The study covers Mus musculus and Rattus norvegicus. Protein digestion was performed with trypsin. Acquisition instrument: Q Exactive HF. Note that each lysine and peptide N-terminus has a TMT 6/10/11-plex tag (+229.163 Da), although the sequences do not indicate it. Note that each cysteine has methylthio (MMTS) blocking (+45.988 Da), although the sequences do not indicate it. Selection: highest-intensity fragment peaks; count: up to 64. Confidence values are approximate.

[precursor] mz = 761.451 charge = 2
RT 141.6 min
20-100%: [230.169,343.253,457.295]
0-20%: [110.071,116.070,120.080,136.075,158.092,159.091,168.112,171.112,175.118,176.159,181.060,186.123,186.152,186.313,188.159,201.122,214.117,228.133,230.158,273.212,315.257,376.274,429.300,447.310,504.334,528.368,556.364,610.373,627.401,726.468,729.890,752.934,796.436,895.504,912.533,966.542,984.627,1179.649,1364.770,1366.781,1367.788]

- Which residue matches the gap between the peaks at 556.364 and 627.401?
  The peaks are 71.037 apart, matching alanine (A) with residue mass 71.037.

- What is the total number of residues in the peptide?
  Peptide length = 10 residues.

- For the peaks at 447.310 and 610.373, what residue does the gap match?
  For a gap of 163.063, the match is tyrosine (Y), with residue mass 163.063.

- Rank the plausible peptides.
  {"LNVAVGEYAK": "99%"}

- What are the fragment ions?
  136.075 imm Y; 171.112 int VA; 186.123 int NV-CO; 214.117 int NV; 228.133 int AVG; 230.169 cleaved tag; 315.257 a1; 343.253 b1; 376.274 y1; 429.300 a2; 447.310 y2; 457.295 b2; 528.368 a3; 556.364 b3; 610.373 y3; 627.401 b4; 726.468 b5; 752.934 precursor-NH3++; 796.436 y5; 895.504 y6; 912.533 b7; 966.542 y7; 1179.649 y9

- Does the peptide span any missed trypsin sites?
  The peptide contains none.

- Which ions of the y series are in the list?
  y1, y2, y3, y5, y6, y7 and y9.